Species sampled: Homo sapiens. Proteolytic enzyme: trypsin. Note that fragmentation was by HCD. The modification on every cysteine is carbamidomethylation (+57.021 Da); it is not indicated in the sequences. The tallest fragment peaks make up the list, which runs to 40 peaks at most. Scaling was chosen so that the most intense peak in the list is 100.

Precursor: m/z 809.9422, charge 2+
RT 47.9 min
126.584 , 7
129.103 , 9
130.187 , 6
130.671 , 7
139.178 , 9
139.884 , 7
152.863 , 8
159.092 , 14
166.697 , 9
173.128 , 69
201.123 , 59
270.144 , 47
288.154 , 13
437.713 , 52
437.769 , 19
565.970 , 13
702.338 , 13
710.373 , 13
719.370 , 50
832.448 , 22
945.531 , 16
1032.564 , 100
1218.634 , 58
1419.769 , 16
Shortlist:
* TVSLWSLINSNKEK - 99%
Formula: C72H119N19O23 | Precursor error: -1.7 ppm | Matched intensity: 74% | Bond coverage: 7 of 13 | From protein: Myotubularin (MTM1, Q13496) | Taxon: Homo sapiens
Peak annotations: 129.103 is y1-H2O, 159.092 is imm(W), 173.128 is a2, 201.123 is b2, 270.144 is b3-H2O, 288.154 is b3, 702.338 is y6-NH3, 719.370 is y6, 832.448 is y7, 945.531 is y8, 1032.564 is y9, 1218.634 is y10